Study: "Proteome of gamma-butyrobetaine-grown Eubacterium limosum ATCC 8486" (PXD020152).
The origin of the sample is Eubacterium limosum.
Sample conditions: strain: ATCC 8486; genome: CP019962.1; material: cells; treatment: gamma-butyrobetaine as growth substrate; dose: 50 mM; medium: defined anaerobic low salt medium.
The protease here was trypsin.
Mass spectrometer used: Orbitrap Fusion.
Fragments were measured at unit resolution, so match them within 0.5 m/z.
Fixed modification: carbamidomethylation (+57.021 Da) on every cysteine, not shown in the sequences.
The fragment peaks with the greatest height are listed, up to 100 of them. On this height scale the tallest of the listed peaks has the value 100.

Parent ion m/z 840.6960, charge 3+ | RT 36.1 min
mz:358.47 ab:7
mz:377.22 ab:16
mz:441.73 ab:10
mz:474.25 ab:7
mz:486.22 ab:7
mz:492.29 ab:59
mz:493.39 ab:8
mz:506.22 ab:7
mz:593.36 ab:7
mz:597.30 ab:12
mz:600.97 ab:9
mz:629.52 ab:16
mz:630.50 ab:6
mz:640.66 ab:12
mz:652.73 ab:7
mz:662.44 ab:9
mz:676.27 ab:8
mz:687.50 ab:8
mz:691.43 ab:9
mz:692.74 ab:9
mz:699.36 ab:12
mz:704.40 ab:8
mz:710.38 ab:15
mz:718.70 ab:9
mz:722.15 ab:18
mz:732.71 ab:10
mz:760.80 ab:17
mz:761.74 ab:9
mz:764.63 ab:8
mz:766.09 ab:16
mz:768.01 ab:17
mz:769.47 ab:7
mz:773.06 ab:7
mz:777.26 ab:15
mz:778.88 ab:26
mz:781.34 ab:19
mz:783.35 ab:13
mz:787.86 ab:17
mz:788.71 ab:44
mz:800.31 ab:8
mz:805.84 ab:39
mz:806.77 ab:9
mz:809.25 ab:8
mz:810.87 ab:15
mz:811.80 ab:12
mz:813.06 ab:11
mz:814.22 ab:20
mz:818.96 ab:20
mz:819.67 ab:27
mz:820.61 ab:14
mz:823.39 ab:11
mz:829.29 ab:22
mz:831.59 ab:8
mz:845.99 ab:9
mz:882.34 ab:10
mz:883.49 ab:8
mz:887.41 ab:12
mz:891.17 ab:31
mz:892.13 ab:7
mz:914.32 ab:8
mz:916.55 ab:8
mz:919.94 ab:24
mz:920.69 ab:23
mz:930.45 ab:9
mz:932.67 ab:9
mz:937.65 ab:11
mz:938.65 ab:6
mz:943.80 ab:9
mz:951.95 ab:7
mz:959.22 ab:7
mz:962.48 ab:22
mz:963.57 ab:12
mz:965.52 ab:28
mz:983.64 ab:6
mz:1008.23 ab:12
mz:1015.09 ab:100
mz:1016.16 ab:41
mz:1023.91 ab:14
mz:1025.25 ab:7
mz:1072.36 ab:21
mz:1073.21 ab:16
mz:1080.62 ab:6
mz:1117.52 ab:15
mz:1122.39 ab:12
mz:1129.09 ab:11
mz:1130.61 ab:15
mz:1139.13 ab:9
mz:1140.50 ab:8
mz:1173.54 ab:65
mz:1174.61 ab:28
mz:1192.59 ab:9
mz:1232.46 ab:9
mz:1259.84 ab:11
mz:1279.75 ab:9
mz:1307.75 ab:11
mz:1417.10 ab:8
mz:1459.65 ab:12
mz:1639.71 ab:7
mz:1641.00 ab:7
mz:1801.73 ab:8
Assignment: TGAIMGSGGMVVMDETTCMVDMAR, 0.99
Modified residues: only the fixed ones
Explained intensity: 35%
Order not fixed by the main ion series: T1-M5, G6-S7, G8-M10, C18-V20, M22-A23
Peak assignments: 377.22 is y3 +MAR, 492.29 is y4 +D, 882.34 is y7 +CMV, 441.73 is y7(2+), 983.64 is y8 +T, 1459.65 is y12, 829.29 is y14(2+) +VV, 951.95 is y17(2+) +GGM, 1023.91 is y19(2+) +GS, 962.48 is b11, 1192.59 is b13 +VM, 1307.75 is b14 +D, 718.70 is b15(2+) +E, 769.47 is b16(2+) +T, 1015.09 is b20(2+), 1072.36 is b21(2+) +D, 1173.54 is b23(2+) +MA, 1639.71 is y14-H2O, 914.32 is y16-H2O(2+), 1080.62 is y20-H2O(2+), 810.87 is b17-H2O(2+), 891.17 is b18-H2O(2+), 1129.09 is b22-H2O(2+), 965.52 is b19(2+) or y8-H2O, 493.39 is y4+i, 963.57 is b11+i